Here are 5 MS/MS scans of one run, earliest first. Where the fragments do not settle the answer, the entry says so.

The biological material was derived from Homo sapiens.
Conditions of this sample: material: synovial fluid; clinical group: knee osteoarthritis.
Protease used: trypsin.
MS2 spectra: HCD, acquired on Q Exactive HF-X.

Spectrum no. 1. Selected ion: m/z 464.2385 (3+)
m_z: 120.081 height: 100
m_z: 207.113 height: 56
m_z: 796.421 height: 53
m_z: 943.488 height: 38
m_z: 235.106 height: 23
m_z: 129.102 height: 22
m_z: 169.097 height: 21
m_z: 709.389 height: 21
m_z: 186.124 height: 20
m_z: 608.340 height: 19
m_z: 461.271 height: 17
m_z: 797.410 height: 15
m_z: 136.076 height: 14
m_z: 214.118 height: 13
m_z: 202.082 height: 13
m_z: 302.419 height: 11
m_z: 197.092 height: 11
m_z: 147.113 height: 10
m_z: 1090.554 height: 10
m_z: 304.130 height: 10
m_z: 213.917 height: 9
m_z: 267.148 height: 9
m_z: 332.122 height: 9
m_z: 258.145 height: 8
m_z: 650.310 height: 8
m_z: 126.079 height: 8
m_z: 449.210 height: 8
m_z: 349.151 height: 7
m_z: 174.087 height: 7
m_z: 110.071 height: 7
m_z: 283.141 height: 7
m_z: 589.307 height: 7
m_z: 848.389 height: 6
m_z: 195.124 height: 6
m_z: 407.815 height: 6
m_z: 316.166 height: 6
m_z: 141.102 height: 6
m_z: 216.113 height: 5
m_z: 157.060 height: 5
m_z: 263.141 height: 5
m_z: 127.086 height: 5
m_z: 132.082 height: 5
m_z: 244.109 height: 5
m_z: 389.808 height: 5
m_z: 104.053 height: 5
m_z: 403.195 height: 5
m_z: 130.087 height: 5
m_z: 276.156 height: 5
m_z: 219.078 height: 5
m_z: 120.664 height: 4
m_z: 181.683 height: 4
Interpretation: VNSFFSTFK[Carbamidomethyl]EK
Confidence: 75%
Peak assignments:
m_z: 120.081 height: 100 annotation: immonium F
m_z: 207.113 height: 56 annotation: SF-CO internal
m_z: 796.421 height: 53 annotation: y6
m_z: 943.488 height: 38 annotation: y7
m_z: 235.106 height: 23 annotation: SF internal
m_z: 129.102 height: 22 annotation: y1-H2O
m_z: 169.097 height: 21 annotation: none
m_z: 709.389 height: 21 annotation: y5
m_z: 186.124 height: 20 annotation: a2
m_z: 608.340 height: 19 annotation: y4
m_z: 461.271 height: 17 annotation: y3
m_z: 797.410 height: 15 annotation: none
m_z: 136.076 height: 14 annotation: none
m_z: 214.118 height: 13 annotation: b2
m_z: 202.082 height: 13 annotation: NS internal
m_z: 302.419 height: 11 annotation: none
m_z: 197.092 height: 11 annotation: b2-NH3
m_z: 147.113 height: 10 annotation: y1
m_z: 1090.554 height: 10 annotation: y8
m_z: 304.130 height: 10 annotation: none
m_z: 213.917 height: 9 annotation: none
m_z: 267.148 height: 9 annotation: none
m_z: 332.122 height: 9 annotation: none
m_z: 258.145 height: 8 annotation: y2-H2O
m_z: 650.310 height: 8 annotation: none
m_z: 126.079 height: 8 annotation: none
m_z: 449.210 height: 8 annotation: none
m_z: 349.151 height: 7 annotation: NSF internal
m_z: 174.087 height: 7 annotation: NS-CO internal
m_z: 110.071 height: 7 annotation: none
m_z: 283.141 height: 7 annotation: b3-H2O
m_z: 589.307 height: 7 annotation: none
m_z: 848.389 height: 6 annotation: none
m_z: 195.124 height: 6 annotation: none
m_z: 407.815 height: 6 annotation: none
m_z: 316.166 height: 6 annotation: none
m_z: 141.102 height: 6 annotation: none
m_z: 216.113 height: 5 annotation: none
m_z: 157.060 height: 5 annotation: none
m_z: 263.141 height: 5 annotation: none
m_z: 127.086 height: 5 annotation: none
m_z: 132.082 height: 5 annotation: none
m_z: 244.109 height: 5 annotation: none
m_z: 389.808 height: 5 annotation: none
m_z: 104.053 height: 5 annotation: none
m_z: 403.195 height: 5 annotation: none
m_z: 130.087 height: 5 annotation: y1-NH3
m_z: 276.156 height: 5 annotation: y2
m_z: 219.078 height: 5 annotation: none
m_z: 120.664 height: 4 annotation: none
m_z: 181.683 height: 4 annotation: none

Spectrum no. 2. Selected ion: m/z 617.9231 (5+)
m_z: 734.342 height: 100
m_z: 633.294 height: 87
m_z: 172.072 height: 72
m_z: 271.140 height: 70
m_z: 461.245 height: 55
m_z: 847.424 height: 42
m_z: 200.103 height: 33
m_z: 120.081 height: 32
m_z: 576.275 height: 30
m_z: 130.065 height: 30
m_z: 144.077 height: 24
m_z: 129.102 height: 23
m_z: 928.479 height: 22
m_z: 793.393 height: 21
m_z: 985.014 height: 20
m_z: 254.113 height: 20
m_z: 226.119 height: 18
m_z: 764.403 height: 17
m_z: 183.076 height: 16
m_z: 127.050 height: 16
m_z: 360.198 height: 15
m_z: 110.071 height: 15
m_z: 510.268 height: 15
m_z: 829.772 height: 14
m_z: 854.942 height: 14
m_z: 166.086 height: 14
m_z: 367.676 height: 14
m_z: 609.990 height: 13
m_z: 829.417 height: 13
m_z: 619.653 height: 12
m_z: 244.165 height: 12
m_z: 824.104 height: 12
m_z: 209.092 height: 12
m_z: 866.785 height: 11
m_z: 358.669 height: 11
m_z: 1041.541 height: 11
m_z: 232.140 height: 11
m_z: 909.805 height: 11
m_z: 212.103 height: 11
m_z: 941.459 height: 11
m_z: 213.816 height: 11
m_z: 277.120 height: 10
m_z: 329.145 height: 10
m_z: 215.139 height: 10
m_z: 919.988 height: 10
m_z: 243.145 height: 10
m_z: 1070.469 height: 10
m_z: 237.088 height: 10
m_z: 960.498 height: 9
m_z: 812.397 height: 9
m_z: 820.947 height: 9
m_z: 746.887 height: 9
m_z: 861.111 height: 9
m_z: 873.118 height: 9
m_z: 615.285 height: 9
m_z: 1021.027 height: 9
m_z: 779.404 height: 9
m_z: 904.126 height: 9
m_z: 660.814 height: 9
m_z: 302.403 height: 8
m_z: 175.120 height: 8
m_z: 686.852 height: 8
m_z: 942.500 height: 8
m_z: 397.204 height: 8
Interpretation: NGVAQEPVHLDSPAIK[Carbamidomethyl]HQFLLTGDTQGR
Confidence: 70%
Peak assignments:
m_z: 734.342 height: 100 annotation: y7
m_z: 633.294 height: 87 annotation: y6
m_z: 172.072 height: 72 annotation: b2
m_z: 271.140 height: 70 annotation: b3
m_z: 461.245 height: 55 annotation: y4
m_z: 847.424 height: 42 annotation: y8
m_z: 200.103 height: 33 annotation: AQ internal
m_z: 120.081 height: 32 annotation: immonium F
m_z: 576.275 height: 30 annotation: y5
m_z: 130.065 height: 30 annotation: none
m_z: 144.077 height: 24 annotation: a2
m_z: 129.102 height: 23 annotation: none
m_z: 928.479 height: 22 annotation: none
m_z: 793.393 height: 21 annotation: none
m_z: 985.014 height: 20 annotation: none
m_z: 254.113 height: 20 annotation: b3-NH3
m_z: 226.119 height: 18 annotation: none
m_z: 764.403 height: 17 annotation: y20³⁺
m_z: 183.076 height: 16 annotation: none
m_z: 127.050 height: 16 annotation: none
m_z: 360.198 height: 15 annotation: y3
m_z: 110.071 height: 15 annotation: immonium H
m_z: 510.268 height: 15 annotation: none
m_z: 829.772 height: 14 annotation: y22³⁺
m_z: 854.942 height: 14 annotation: none
m_z: 166.086 height: 14 annotation: none
m_z: 367.676 height: 14 annotation: y7²⁺
m_z: 609.990 height: 13 annotation: none
m_z: 829.417 height: 13 annotation: y8-H2O
m_z: 619.653 height: 12 annotation: none
m_z: 244.165 height: 12 annotation: none
m_z: 824.104 height: 12 annotation: none
m_z: 209.092 height: 12 annotation: none
m_z: 866.785 height: 11 annotation: none
m_z: 358.669 height: 11 annotation: y7-H2O²⁺
m_z: 1041.541 height: 11 annotation: none
m_z: 232.140 height: 11 annotation: y2
m_z: 909.805 height: 11 annotation: none
m_z: 212.103 height: 11 annotation: none
m_z: 941.459 height: 11 annotation: none
m_z: 213.816 height: 11 annotation: none
m_z: 277.120 height: 10 annotation: none
m_z: 329.145 height: 10 annotation: AQE internal
m_z: 215.139 height: 10 annotation: LT internal
m_z: 919.988 height: 10 annotation: y16²⁺
m_z: 243.145 height: 10 annotation: a3
m_z: 1070.469 height: 10 annotation: none
m_z: 237.088 height: 10 annotation: none
m_z: 960.498 height: 9 annotation: y9
m_z: 812.397 height: 9 annotation: none
m_z: 820.947 height: 9 annotation: none
m_z: 746.887 height: 9 annotation: none
m_z: 861.111 height: 9 annotation: none
m_z: 873.118 height: 9 annotation: none
m_z: 615.285 height: 9 annotation: y6-H2O
m_z: 1021.027 height: 9 annotation: y18²⁺
m_z: 779.404 height: 9 annotation: y13²⁺
m_z: 904.126 height: 9 annotation: none
m_z: 660.814 height: 9 annotation: none
m_z: 302.403 height: 8 annotation: none
m_z: 175.120 height: 8 annotation: y1
m_z: 686.852 height: 8 annotation: y12²⁺
m_z: 942.500 height: 8 annotation: y9-H2O
m_z: 397.204 height: 8 annotation: none

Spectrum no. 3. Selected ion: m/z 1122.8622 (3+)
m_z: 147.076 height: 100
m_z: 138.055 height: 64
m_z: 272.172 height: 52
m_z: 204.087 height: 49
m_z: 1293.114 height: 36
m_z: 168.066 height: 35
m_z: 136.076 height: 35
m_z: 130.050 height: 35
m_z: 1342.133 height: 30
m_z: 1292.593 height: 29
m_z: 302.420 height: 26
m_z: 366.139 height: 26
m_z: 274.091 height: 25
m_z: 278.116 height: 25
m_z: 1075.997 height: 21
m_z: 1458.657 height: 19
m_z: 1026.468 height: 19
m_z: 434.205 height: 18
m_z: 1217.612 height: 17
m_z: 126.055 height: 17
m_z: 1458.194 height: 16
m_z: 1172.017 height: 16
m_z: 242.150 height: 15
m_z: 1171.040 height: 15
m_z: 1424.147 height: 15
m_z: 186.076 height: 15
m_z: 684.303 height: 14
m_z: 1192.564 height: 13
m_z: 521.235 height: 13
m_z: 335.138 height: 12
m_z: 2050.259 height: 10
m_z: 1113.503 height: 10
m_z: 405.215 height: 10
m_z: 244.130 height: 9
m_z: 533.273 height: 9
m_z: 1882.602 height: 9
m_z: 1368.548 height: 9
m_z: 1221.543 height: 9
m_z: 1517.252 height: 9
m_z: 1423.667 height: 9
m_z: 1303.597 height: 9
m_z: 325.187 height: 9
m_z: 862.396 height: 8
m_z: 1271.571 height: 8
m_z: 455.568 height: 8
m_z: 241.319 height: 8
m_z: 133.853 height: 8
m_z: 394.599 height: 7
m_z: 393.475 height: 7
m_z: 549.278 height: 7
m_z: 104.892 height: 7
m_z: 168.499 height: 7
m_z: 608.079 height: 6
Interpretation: AAVYQPQPHPQPPPYGHC[Carbamidomethyl]VTDSGVVYSVGMQ
Confidence: 90%
Chemical formula: C150H220N40O45S2
Theoretical neutral mass: 3365.5598 Da
Cleavages seen: 12 of 30
Organism: Homo sapiens
Residues whose order the peaks leave open: A1-V3, P6-Q11, P12-D21, S22-V24
Peak assignments:
m_z: 147.076 height: 100 annotation: y1
m_z: 138.055 height: 64 annotation: none
m_z: 272.172 height: 52 annotation: none
m_z: 204.087 height: 49 annotation: none
m_z: 1293.114 height: 36 annotation: none
m_z: 168.066 height: 35 annotation: none
m_z: 136.076 height: 35 annotation: immonium Y
m_z: 130.050 height: 35 annotation: y1-NH3
m_z: 1342.133 height: 30 annotation: b25²⁺
m_z: 1292.593 height: 29 annotation: b24²⁺
m_z: 302.420 height: 26 annotation: none
m_z: 366.139 height: 26 annotation: none
m_z: 274.091 height: 25 annotation: none
m_z: 278.116 height: 25 annotation: y2
m_z: 1075.997 height: 21 annotation: none
m_z: 1458.657 height: 19 annotation: b27-NH3²⁺
m_z: 1026.468 height: 19 annotation: none
m_z: 434.205 height: 18 annotation: y4
m_z: 1217.612 height: 17 annotation: b11
m_z: 126.055 height: 17 annotation: none
m_z: 1458.194 height: 16 annotation: b27-H2O²⁺
m_z: 1172.017 height: 16 annotation: none
m_z: 242.150 height: 15 annotation: b3
m_z: 1171.040 height: 15 annotation: b21²⁺
m_z: 1424.147 height: 15 annotation: none
m_z: 186.076 height: 15 annotation: none
m_z: 684.303 height: 14 annotation: y6
m_z: 1192.564 height: 13 annotation: none
m_z: 521.235 height: 13 annotation: y5
m_z: 335.138 height: 12 annotation: y3
m_z: 2050.259 height: 10 annotation: none
m_z: 1113.503 height: 10 annotation: none
m_z: 405.215 height: 10 annotation: b4
m_z: 244.130 height: 9 annotation: SGV internal
m_z: 533.273 height: 9 annotation: b5
m_z: 1882.602 height: 9 annotation: none
m_z: 1368.548 height: 9 annotation: none
m_z: 1221.543 height: 9 annotation: none
m_z: 1517.252 height: 9 annotation: none
m_z: 1423.667 height: 9 annotation: b26²⁺
m_z: 1303.597 height: 9 annotation: none
m_z: 325.187 height: 9 annotation: none
m_z: 862.396 height: 8 annotation: none
m_z: 1271.571 height: 8 annotation: none
m_z: 455.568 height: 8 annotation: none
m_z: 241.319 height: 8 annotation: none
m_z: 133.853 height: 8 annotation: none
m_z: 394.599 height: 7 annotation: none
m_z: 393.475 height: 7 annotation: none
m_z: 549.278 height: 7 annotation: none
m_z: 104.892 height: 7 annotation: none
m_z: 168.499 height: 7 annotation: none
m_z: 608.079 height: 6 annotation: none

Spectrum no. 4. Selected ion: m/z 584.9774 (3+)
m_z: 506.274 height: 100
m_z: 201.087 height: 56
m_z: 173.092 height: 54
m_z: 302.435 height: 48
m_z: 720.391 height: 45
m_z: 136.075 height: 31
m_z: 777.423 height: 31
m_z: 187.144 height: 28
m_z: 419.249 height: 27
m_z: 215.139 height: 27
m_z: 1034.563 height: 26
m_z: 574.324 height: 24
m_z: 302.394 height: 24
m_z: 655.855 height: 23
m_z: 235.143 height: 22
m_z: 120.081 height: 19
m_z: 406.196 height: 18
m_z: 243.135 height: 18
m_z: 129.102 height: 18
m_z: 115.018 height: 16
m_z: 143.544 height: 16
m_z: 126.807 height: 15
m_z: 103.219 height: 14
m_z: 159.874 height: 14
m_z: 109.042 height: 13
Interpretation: AEIEYLEK[Carbamidomethyl]TLPFSR
Confidence: 35%
Peak assignments:
m_z: 506.274 height: 100 annotation: y4
m_z: 201.087 height: 56 annotation: b2
m_z: 173.092 height: 54 annotation: a2
m_z: 302.435 height: 48 annotation: none
m_z: 720.391 height: 45 annotation: y6
m_z: 136.075 height: 31 annotation: immonium Y
m_z: 777.423 height: 31 annotation: none
m_z: 187.144 height: 28 annotation: TL-CO internal
m_z: 419.249 height: 27 annotation: none
m_z: 215.139 height: 27 annotation: TL internal
m_z: 1034.563 height: 26 annotation: y8
m_z: 574.324 height: 24 annotation: y9²⁺
m_z: 302.394 height: 24 annotation: none
m_z: 655.855 height: 23 annotation: y10²⁺
m_z: 235.143 height: 22 annotation: none
m_z: 120.081 height: 19 annotation: immonium F
m_z: 406.196 height: 18 annotation: IEY internal
m_z: 243.135 height: 18 annotation: EI internal
m_z: 129.102 height: 18 annotation: none
m_z: 115.018 height: 16 annotation: none
m_z: 143.544 height: 16 annotation: none
m_z: 126.807 height: 15 annotation: none
m_z: 103.219 height: 14 annotation: none
m_z: 159.874 height: 14 annotation: none
m_z: 109.042 height: 13 annotation: none

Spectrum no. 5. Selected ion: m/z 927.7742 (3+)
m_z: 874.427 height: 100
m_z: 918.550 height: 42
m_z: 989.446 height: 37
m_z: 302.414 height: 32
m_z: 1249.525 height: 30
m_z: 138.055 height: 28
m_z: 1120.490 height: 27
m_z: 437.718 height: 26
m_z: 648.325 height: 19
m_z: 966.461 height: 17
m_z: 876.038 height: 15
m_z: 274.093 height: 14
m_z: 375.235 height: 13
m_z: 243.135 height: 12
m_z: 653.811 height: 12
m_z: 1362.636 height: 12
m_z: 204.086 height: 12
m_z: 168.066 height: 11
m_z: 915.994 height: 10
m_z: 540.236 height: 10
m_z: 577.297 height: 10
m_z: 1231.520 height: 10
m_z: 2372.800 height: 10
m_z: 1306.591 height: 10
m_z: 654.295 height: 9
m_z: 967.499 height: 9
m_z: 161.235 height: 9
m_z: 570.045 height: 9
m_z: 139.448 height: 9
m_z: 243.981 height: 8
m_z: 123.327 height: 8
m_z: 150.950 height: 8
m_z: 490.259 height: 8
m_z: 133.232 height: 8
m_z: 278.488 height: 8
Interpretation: IANYAYGNVGPDALIEMDPEASDLSR
Confidence: 90%
Chemical formula: C120H185N31O43S
Theoretical neutral mass: 2780.2963 Da
Cleavages seen: 11 of 25
Organism: Homo sapiens
Residues whose order the peaks leave open: I1-V9, G10-A13, P19-E20, L24-R26
Peak assignments:
m_z: 874.427 height: 100 annotation: y8
m_z: 918.550 height: 42 annotation: none
m_z: 989.446 height: 37 annotation: y9
m_z: 302.414 height: 32 annotation: none
m_z: 1249.525 height: 30 annotation: y11
m_z: 138.055 height: 28 annotation: none
m_z: 1120.490 height: 27 annotation: y10
m_z: 437.718 height: 26 annotation: y8²⁺
m_z: 648.325 height: 19 annotation: y6
m_z: 966.461 height: 17 annotation: b9
m_z: 876.038 height: 15 annotation: none
m_z: 274.093 height: 14 annotation: none
m_z: 375.235 height: 13 annotation: y3
m_z: 243.135 height: 12 annotation: IE internal
m_z: 653.811 height: 12 annotation: none
m_z: 1362.636 height: 12 annotation: y12
m_z: 204.086 height: 12 annotation: none
m_z: 168.066 height: 11 annotation: none
m_z: 915.994 height: 10 annotation: none
m_z: 540.236 height: 10 annotation: none
m_z: 577.297 height: 10 annotation: y5
m_z: 1231.520 height: 10 annotation: y11-H2O
m_z: 2372.800 height: 10 annotation: none
m_z: 1306.591 height: 10 annotation: b13
m_z: 654.295 height: 9 annotation: none
m_z: 967.499 height: 9 annotation: none
m_z: 161.235 height: 9 annotation: none
m_z: 570.045 height: 9 annotation: none
m_z: 139.448 height: 9 annotation: none
m_z: 243.981 height: 8 annotation: none
m_z: 123.327 height: 8 annotation: none
m_z: 150.950 height: 8 annotation: none
m_z: 490.259 height: 8 annotation: y4
m_z: 133.232 height: 8 annotation: none
m_z: 278.488 height: 8 annotation: none